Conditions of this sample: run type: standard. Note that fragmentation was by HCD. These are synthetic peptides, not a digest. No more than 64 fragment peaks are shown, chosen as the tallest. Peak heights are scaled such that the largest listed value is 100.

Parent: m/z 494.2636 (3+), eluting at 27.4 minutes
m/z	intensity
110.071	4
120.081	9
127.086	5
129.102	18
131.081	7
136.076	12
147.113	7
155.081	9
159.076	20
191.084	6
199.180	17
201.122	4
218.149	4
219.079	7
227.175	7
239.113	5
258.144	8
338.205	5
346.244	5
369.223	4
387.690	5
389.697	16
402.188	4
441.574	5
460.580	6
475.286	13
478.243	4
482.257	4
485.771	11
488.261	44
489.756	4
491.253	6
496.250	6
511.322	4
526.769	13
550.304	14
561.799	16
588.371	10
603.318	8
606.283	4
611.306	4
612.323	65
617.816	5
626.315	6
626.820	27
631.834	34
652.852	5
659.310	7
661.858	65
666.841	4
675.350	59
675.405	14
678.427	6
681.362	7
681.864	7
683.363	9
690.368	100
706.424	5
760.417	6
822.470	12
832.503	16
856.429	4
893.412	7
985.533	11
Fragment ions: 147.113 y1; 218.149 y2; 346.244 y3; 475.286 y4; 588.371 y5; 675.405 y6; 338.205 y6^2; 822.470 y7; 985.533 y8; 561.799 y9^2; 612.323 y10^2; 661.858 y11^2; 441.574 y11^3; 690.368 y12^2; 460.580 y12^3; 159.076 b2; 258.144 b3; 496.250 b5; 659.310 b6; 893.412 b8; 129.102 y1-18; 201.122 y2-17; 603.318 y10-18^2; 652.852 y11-18^2; 681.362 y12-18^2; 478.243 b5-18; 131.081 a2; 488.261 precursor-18^3; 239.113 internal-TH; 110.071 immonium H; 120.081 immonium F; 136.076 immonium Y; 681.864 y12-18^2 iso1
Call: TGVTHYFSLEKAK, secure
Chemical formula: C68H105N17O20 | Share of listed intensity explained: 61% | Bonds covered: 12 of 12 | Residues whose order the peaks leave open: none